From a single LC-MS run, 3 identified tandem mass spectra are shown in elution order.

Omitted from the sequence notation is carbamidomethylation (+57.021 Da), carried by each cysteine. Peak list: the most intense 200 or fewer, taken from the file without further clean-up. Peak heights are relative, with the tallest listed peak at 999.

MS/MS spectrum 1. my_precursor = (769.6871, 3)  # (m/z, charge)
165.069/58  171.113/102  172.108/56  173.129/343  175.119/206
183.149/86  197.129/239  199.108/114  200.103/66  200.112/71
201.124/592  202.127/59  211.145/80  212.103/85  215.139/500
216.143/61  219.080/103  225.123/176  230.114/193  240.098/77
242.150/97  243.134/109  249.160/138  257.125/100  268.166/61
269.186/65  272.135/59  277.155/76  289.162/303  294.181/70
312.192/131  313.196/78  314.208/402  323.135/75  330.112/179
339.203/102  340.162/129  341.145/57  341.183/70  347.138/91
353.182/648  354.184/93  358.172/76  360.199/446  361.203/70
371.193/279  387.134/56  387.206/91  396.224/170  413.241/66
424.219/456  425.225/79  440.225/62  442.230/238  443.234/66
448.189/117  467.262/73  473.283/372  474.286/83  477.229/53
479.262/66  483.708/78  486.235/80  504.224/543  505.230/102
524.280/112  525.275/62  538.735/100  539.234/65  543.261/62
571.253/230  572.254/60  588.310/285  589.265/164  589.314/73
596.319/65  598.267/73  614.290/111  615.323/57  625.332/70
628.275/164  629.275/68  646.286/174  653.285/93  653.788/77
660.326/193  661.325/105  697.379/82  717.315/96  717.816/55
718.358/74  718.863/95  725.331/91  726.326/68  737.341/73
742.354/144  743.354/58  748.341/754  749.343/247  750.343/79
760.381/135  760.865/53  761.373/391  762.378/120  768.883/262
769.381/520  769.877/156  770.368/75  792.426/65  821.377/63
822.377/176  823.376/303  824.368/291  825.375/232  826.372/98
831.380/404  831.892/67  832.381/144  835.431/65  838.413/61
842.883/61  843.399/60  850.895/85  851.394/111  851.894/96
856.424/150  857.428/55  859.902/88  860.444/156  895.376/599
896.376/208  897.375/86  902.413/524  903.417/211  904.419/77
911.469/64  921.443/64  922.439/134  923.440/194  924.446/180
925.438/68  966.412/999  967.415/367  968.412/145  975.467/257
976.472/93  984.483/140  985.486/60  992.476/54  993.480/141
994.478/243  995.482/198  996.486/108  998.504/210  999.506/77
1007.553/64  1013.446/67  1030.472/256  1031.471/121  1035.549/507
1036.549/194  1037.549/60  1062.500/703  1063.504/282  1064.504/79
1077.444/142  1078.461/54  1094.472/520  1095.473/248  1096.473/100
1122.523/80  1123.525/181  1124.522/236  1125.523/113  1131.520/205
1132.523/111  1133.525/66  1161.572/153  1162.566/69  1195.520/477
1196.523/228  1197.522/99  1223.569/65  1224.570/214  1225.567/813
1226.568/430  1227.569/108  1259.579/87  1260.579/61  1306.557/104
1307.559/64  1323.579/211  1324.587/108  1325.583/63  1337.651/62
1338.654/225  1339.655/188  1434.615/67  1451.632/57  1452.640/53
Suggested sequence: EIQAM(+15.99)GPLQQTQAM(+15.99)CDLANR
Match probability: 0.99
Modified residues: oxidation on M5 and oxidation on M14; Molecular formula: C92H155N29O34S3; Precursor error: -2.5 ppm; Share of listed intensity explained: 52%; Order not shown by the fragments: E1-I2, P7-L8
Marked peaks: [(172.108, "int(QA-CO)"), (175.119, "y_1"), (183.149, "int(PL-CO)"), (200.103, "int(QA)"), (211.145, "int(PL)"), (212.103, "int(QT-H2O)"), (215.139, "a_2"), (216.143, "a_2 iso1"), (219.080, "int(AM(+15.99))"), (225.123, "b_2-H2O"), (230.114, "int(QT)"), (242.150, "int(IQ)"), (243.134, "b_2"), (257.125, "int(QQ)"), (268.166, "int(GPL)"), (272.135, "y_2-NH3"), (289.162, "y_2"), (339.203, "int(PLQ)"), (340.162, "int(QQT-H2O)"), (347.138, "int(QAM(+15.99))"), (353.182, "b_3-H2O"), (354.184, "b_3-H2O iso1"), (358.172, "int(QQT)"), (360.199, "y_3"), (361.203, "y_3 iso1"), (371.193, "b_3"), (396.224, "int(GPLQ)"), (424.219, "b_4-H2O"), (425.225, "b_4-H2O iso1"), (442.230, "b_4"), (443.234, "b_4 iso1"), (448.189, "y_7^2"), (467.262, "int(PLQQ)"), (473.283, "y_4"), (474.286, "y_4 iso1"), (483.708, "y_8^2"), (538.735, "y_9-H2O^2"), (539.234, "y_9-H2O^2 iso1"), (571.253, "b_5-H2O"), (572.254, "b_5-H2O iso1"), (588.310, "y_5"), (589.265, "b_5"), (589.314, "y_5 iso1"), (598.267, "y_10^2"), (628.275, "b_6-H2O"), (629.275, "b_6-H2O iso1"), (646.286, "b_6"), (653.285, "y_11-H2O^2"), (653.788, "y_11-H2O^2 iso1"), (717.315, "y_12-H2O^2"), (717.816, "y_12-H2O^2 iso1"), (725.331, "b_7-H2O"), (748.341, "y_6"), (749.343, "y_6 iso1"), (750.343, "y_6 iso2"), (792.426, "b_8-CH4SO"), (822.377, "y_14-H2O^2"), (831.380, "y_7-CH4SO"), (832.381, "y_7-CH4SO iso1"), (838.413, "b_8-H2O"), (850.895, "y_15-H2O^2"), (851.394, "y_15-NH3^2"), (851.894, "y_15-NH3^2 iso1"), (856.424, "b_8"), (857.428, "b_8 iso1"), (859.902, "y_15^2"), (895.376, "y_7"), (896.376, "y_7 iso1"), (897.375, "y_7 iso2"), (902.413, "y_8-CH4SO"), (903.417, "y_8-CH4SO iso1"), (904.419, "y_8-CH4SO iso2"), (966.412, "y_8"), (967.415, "y_8 iso1"), (968.412, "y_8 iso2"), (984.483, "b_9"), (985.486, "b_9 iso1"), (1030.472, "y_9-CH4SO"), (1031.471, "y_9-CH4SO iso1"), (1077.444, "y_9-NH3"), (1094.472, "y_9"), (1095.473, "y_9 iso1"), (1096.473, "y_9 iso2"), (1131.520, "y_10-CH4SO"), (1132.523, "y_10-CH4SO iso1"), (1133.525, "y_10-CH4SO iso2"), (1195.520, "y_10"), (1196.523, "y_10 iso1"), (1197.522, "y_10 iso2"), (1259.579, "y_11-CH4SO"), (1260.579, "y_11-CH4SO iso1"), (1306.557, "y_11-NH3"), (1307.559, "y_11-NH3 iso1"), (1323.579, "y_11"), (1324.587, "y_11 iso1"), (1325.583, "y_11 iso2"), (1434.615, "y_12-NH3"), (1451.632, "y_12"), (1452.640, "y_12 iso1")]

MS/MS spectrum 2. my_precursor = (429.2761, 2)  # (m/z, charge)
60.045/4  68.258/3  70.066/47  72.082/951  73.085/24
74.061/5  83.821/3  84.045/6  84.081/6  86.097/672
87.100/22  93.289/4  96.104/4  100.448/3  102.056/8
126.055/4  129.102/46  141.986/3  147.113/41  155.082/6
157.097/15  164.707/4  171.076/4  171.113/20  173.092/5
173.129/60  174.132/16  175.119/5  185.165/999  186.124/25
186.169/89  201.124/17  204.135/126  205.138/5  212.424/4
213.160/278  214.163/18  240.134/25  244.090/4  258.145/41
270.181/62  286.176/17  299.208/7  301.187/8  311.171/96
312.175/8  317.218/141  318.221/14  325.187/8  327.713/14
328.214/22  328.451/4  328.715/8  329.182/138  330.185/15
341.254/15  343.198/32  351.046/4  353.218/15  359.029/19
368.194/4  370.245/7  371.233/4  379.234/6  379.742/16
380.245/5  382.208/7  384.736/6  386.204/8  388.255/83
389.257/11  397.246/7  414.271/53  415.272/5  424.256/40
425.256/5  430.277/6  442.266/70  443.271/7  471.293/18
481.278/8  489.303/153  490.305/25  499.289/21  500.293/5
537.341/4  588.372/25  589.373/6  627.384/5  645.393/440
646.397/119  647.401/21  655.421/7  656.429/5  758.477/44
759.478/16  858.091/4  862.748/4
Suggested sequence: VLGVTALGK
Match probability: 0.99
Modified residues: none; Molecular formula: C39H72N10O11; Precursor error: -0.6 ppm; Share of listed intensity explained: 89%; Order not shown by the fragments: none
Marked peaks: [(72.082, "imm(V)"), (73.085, "imm(V) iso1"), (74.061, "imm(T)"), (84.081, "imm(K-NH3)"), (86.097, "imm(L/I)"), (87.100, "imm(L/I) iso1"), (129.102, "y_1-H2O"), (147.113, "y_1"), (155.082, "int(TA-H2O)"), (157.097, "int(GV)"), (171.113, "int(LG)"), (173.092, "int(TA)"), (173.129, "int(VT-CO)"), (174.132, "int(VT-CO) iso1"), (185.165, "a_2"), (186.124, "y_2-H2O"), (186.169, "a_2 iso1"), (201.124, "int(VT)"), (204.135, "y_2"), (205.138, "y_2 iso1"), (213.160, "b_2"), (214.163, "b_2 iso1"), (240.134, "int(GVT-H2O)"), (258.145, "int(GVT)"), (270.181, "b_3"), (286.176, "y_6-NH3^2"), (299.208, "y_3-H2O"), (317.218, "y_3"), (318.221, "y_3 iso1"), (329.182, "int(GVTA)"), (330.185, "int(GVTA) iso1"), (343.198, "int(TALG)"), (370.245, "y_4-H2O"), (371.233, "y_4-NH3"), (379.742, "y_8^2"), (380.245, "y_8^2 iso1"), (388.255, "y_4"), (389.257, "y_4 iso1"), (471.293, "y_5-H2O"), (489.303, "y_5"), (490.305, "y_5 iso1"), (588.372, "y_6"), (589.373, "y_6 iso1"), (627.384, "y_7-H2O"), (645.393, "y_7"), (646.397, "y_7 iso1"), (647.401, "y_7 iso2"), (758.477, "y_8"), (759.478, "y_8 iso1")]

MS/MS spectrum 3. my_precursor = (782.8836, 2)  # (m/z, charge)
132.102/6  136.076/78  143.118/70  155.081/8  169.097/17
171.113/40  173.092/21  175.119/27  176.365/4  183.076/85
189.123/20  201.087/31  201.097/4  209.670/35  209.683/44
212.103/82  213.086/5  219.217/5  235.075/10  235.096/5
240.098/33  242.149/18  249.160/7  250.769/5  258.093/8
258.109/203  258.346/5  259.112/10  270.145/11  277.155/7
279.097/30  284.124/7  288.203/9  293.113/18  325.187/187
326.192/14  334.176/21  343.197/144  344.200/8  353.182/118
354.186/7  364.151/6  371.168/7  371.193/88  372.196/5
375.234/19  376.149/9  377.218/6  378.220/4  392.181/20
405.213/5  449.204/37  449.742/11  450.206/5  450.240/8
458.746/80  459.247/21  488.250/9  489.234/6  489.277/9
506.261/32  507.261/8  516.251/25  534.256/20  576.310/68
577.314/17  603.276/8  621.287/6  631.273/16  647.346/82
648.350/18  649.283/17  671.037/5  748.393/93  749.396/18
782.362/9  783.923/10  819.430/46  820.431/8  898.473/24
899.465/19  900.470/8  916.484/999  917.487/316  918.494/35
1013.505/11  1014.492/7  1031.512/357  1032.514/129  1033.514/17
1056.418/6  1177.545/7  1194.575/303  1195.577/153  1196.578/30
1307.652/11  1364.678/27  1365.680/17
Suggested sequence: EAGLYDPATASNSLR
Match probability: 0.99
Modified residues: none; Molecular formula: C66H105N19O25; Precursor error: -0.2 ppm; Share of listed intensity explained: 88%; Order not shown by the fragments: E1-A2
Marked peaks: [(136.076, "imm(Y)"), (143.118, "int(GL-CO)"), (169.097, "int(PA)"), (171.113, "int(GL)"), (173.092, "a_2"), (175.119, "y_1"), (183.076, "b_2-H2O"), (201.087, "b_2"), (213.086, "int(DP)"), (240.098, "b_3-H2O"), (242.149, "int(AGL)"), (249.160, "int(LY-CO)"), (258.109, "b_3"), (259.112, "b_3 iso1"), (270.145, "int(PAT)"), (277.155, "int(LY)"), (279.097, "int(YD)"), (284.124, "int(DPA)"), (288.203, "y_2"), (334.176, "int(GLY)"), (343.197, "a_4"), (344.200, "a_4 iso1"), (353.182, "b_4-H2O"), (354.186, "b_4-H2O iso1"), (371.193, "b_4"), (372.196, "b_4 iso1"), (375.234, "y_3"), (376.149, "int(YDP)"), (392.181, "int(LYD)"), (405.213, "int(AGLY)"), (449.204, "int(GLYD)"), (449.742, "y_9-H2O^2"), (450.206, "int(GLYD) iso1"), (450.240, "y_9-H2O^2 iso1"), (458.746, "y_9^2"), (459.247, "y_9^2 iso1"), (489.234, "int(LYDP)"), (489.277, "y_4"), (506.261, "a_5"), (507.261, "a_5 iso1"), (534.256, "b_5"), (576.310, "y_5"), (577.314, "y_5 iso1"), (621.287, "a_6"), (631.273, "b_6-H2O"), (647.346, "y_6"), (648.350, "y_6 iso1"), (649.283, "b_6"), (748.393, "y_7"), (749.396, "y_7 iso1"), (819.430, "y_8"), (820.431, "y_8 iso1"), (898.473, "y_9-H2O"), (899.465, "y_9-NH3"), (900.470, "y_9-NH3 iso1"), (916.484, "y_9"), (917.487, "y_9 iso1"), (918.494, "y_9 iso2"), (1013.505, "y_10-H2O"), (1014.492, "y_10-NH3"), (1031.512, "y_10"), (1032.514, "y_10 iso1"), (1033.514, "y_10 iso2"), (1177.545, "y_11-NH3"), (1194.575, "y_11"), (1195.577, "y_11 iso1"), (1196.578, "y_11 iso2"), (1307.652, "y_12"), (1364.678, "y_13"), (1365.680, "y_13 iso1")]

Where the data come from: The origin of the sample is Synechocystis sp. PCC 6803 substr. GT-I. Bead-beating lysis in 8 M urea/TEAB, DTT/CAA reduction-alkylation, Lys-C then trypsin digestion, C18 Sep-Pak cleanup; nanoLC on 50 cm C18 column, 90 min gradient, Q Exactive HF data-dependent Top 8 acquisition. Conditions of this sample: strain: PCC 6803 substrain GT-I; material: cells; medium: BG-11; setting: turbidostat photobioreactor, artificial day-night light regime, 7% CO2. enzyme=trypsin. Fragmentation by HCD; spectra measured on Q Exactive HF.